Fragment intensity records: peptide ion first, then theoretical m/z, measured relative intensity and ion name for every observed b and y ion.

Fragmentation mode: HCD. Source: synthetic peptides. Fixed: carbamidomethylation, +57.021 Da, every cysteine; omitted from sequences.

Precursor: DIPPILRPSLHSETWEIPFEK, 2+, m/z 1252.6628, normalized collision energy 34
147.113 <48> "y(1)"
229.118 <63> "b(2)"
276.155 <202> "y(2)"
326.171 <32> "b(3)"
423.224 <201> "y(3)"
520.277 <1000> "y(4)"
633.361 <90> "y(5)"
762.403 <25> "y(6)"
778.925 <35> "b(14) 2+"
805.493 <32> "b(7)"
871.965 <25> "b(15) 2+"
936.486 <78> "b(16) 2+"
1102.662 <49> "b(10)"
1138.607 <62> "y(19) 2+"
1239.721 <40> "b(11)"
1455.795 <52> "b(13)"
1556.843 <21> "b(14)"
1699.833 <22> "y(14)"
1871.965 <208> "b(16)"
1985.049 <61> "b(17)"

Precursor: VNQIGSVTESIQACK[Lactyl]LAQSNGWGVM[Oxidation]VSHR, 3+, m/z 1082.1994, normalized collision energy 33
175.119 <318> "y(1)"
214.119 <431> "b(2)"
312.178 <130> "y(2)"
342.177 <1000> "b(3)"
399.210 <492> "y(3)"
455.261 <90> "b(4)"
498.278 <135> "y(4)"
599.315 <72> "b(6)"
879.441 <178> "y(15) 2+"
1245.579 <350> "y(11)"
1373.638 <330> "y(12)"
1395.669 <81> "y(25) 2+"
1444.675 <521> "y(13)"
1557.759 <228> "y(14)"

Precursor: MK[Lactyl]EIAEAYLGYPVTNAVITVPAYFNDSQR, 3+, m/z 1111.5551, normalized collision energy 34
175.119 <49> "y(1)"
332.164 <127> "b(2)"
390.210 <139> "y(3)"
461.206 <192> "b(3)"
504.739 <9> "b(8) 2+"
505.237 <19> "y(4)"
549.254 <38> "y(9) 2+"
574.291 <62> "b(4)"
589.792 <27> "b(10) 2+"
619.279 <22> "y(5)"
645.328 <38> "b(5)"
766.348 <63> "y(6)"
774.370 <31> "b(6)"
845.407 <63> "b(7)"
929.411 <60> "y(7)"
1000.448 <43> "y(8)"
1008.471 <56> "b(8)"
1097.501 <1000> "y(9)"
1121.555 <38> "b(9)"
1178.576 <40> "b(10)"
1196.569 <117> "y(10)"
1244.629 <9> "y(22) 2+"
1297.617 <191> "y(11)"
1341.640 <35> "b(11)"
1410.701 <179> "y(12)"
1509.770 <70> "y(13)"
1580.807 <12> "y(14)"
1795.897 <10> "y(16)"

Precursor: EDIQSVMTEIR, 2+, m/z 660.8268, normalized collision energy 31
175.119 <169> "y(1)"
245.077 <582> "b(2)"
288.203 <225> "y(2)"
325.171 <11> "y(5) 2+"
358.161 <106> "b(3)"
417.246 <80> "y(3)"
418.221 <5> "y(7) 2+"
482.250 <8> "y(8) 2+"
486.219 <62> "b(4)"
518.293 <213> "y(4)"
538.792 <15> "y(9) 2+"
573.251 <15> "b(5)"
649.334 <545> "y(5)"
672.320 <2> "b(6)"
748.402 <265> "y(6)"
803.360 <6> "b(7)"
835.434 <1000> "y(7)"
904.408 <2> "b(8)"
963.493 <457> "y(8)"
1076.577 <57> "y(9)"

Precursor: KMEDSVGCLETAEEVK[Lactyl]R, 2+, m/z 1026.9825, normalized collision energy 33
175.119 <625> "y(1)"
260.143 <172> "b(2)"
375.235 <292> "y(2)"
389.185 <347> "b(3)"
474.303 <371> "y(3)"
504.212 <514> "b(4)"
591.244 <131> "b(5)"
603.346 <435> "y(4)"
690.313 <491> "b(6)"
732.389 <343> "y(5)"
747.334 <142> "b(7)"
803.426 <521> "y(6)"
904.473 <887> "y(7)"
1033.516 <961> "y(8)"
1146.600 <1000> "y(9)"
1363.652 <765> "y(11)"